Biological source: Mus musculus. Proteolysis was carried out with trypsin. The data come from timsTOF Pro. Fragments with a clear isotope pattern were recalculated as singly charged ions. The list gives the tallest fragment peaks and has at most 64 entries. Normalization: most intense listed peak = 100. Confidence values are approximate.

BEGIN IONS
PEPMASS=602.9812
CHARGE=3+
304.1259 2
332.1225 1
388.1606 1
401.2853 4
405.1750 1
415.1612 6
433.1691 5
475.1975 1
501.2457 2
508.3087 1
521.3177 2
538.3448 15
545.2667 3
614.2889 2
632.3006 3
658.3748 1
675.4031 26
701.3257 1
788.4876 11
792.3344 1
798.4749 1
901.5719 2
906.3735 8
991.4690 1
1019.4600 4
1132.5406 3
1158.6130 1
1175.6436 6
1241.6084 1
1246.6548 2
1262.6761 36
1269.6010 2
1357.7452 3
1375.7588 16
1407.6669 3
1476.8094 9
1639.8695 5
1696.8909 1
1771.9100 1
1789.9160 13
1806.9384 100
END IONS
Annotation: no ion series assigned
Proposed peptides: unknown
Observed mass: 1805.922 Da